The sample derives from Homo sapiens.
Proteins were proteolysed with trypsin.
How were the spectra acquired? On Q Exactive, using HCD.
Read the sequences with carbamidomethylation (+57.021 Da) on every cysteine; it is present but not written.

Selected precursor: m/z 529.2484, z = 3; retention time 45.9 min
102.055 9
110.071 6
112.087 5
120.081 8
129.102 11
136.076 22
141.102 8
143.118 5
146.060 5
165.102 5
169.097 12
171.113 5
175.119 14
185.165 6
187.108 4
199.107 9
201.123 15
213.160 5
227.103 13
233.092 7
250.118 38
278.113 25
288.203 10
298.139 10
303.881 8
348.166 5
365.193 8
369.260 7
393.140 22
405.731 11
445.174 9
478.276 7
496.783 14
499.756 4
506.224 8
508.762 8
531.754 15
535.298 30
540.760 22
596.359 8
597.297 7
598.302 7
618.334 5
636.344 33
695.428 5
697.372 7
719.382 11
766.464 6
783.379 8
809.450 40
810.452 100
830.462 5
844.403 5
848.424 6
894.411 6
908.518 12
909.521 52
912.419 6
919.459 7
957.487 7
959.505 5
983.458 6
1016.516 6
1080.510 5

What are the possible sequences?
* NYDIPAEM[Oxidation]TGLW[Trp->Kynurenin]R, 0.90

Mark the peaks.
ion	m/z
y1	175.119
y2	365.193
y3	478.276
y4	535.298
y5	636.344
y6	783.379
y7	912.419
y8	983.458
y9	1080.510
y9(2+)	540.760
y10(2+)	597.297
b2	278.113
b3	393.140
b4	506.224
y2-NH3	348.166
y5-H2O	618.334
y6-CH4SO	719.382
y7-CH4SO	848.424
y7-H2O	894.411
y8-CH4SO	919.459
y9-CH4SO	1016.516
y9-CH4SO(2+)	508.762
y9-H2O(2+)	531.754
a2	250.118
PAE internal	298.139
PAEM[Oxidation] internal	445.174
imm E	102.055
imm R-NH3	112.087
imm Y	136.076

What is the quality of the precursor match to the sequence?
The calculated m/z is 529.2487, so the error is -0.5 ppm.

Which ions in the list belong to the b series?
b2, b3 and b4.